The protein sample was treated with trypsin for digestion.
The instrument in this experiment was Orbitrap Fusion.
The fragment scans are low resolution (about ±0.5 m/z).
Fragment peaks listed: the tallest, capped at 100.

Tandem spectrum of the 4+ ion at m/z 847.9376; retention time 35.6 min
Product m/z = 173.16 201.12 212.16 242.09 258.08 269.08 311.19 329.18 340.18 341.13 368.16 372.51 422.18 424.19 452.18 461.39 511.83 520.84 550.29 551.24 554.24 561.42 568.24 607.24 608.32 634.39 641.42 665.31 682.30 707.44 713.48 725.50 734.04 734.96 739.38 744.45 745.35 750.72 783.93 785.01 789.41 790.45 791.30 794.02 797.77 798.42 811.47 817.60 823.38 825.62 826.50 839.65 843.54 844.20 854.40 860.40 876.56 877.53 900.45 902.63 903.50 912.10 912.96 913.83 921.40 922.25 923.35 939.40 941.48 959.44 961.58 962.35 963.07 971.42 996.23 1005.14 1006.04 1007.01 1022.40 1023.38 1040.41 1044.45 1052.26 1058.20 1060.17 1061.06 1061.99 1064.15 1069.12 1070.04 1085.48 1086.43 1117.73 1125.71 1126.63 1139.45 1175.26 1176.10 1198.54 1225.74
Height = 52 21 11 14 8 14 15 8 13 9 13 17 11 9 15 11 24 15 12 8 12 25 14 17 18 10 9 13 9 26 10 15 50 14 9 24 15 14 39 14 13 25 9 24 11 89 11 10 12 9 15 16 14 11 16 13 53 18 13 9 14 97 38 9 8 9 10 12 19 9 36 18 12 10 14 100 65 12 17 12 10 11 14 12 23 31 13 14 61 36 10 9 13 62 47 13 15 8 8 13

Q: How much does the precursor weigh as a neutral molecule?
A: M = (m/z − 1.00728) × 4 = 3387.721 Da.

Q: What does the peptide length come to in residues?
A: The peptide has 33 residues.

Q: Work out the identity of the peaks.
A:
173.16 → a2+
201.12 → b2+
258.08 → b3+
422.18 → y4+
452.18 → b5-NH3+
550.29 → y5+
568.24 → b6+
607.24 → y6+
665.31 → b7-NH3+ or y13++
682.30 → b7+
734.04 → y14++
744.45 → y7+
745.35 → y7+ 13C
783.93 → y23+++ or b15++
811.47 → b8+
876.56 → y17++
900.45 → y9+
912.10 → y18++
921.40 → b9-H2O+
939.40 → b9+
961.58 → y19++
971.42 → y10+
1005.14 → y20++
1040.41 → b10+
1069.12 → y21++
1085.48 → y11+
1086.43 → y11+ 13C
1125.71 → y22++
1139.45 → b11+
1175.26 → y23++
1198.54 → y12+
1225.74 → y24++

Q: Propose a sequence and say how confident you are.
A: {"TVGPNVNEQTVLQSVATALHMLNAGVHGQSSTK": 0.99}

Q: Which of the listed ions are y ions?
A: y4, y5, y6, y7, y9, y10, y11, y12, y14, y17, y18, y19, y20, y21, y22, y23 and y24.

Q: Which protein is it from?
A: Methyl-CpG binding domain protein-like, isoform C (MBD-like, A0A0B4KGZ0, Drosophila melanogaster), residues 260 to 292.

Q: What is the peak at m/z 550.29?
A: That peak, m/z 550.29, is y5+: the last 5 residues (QSSTK), charge 1+.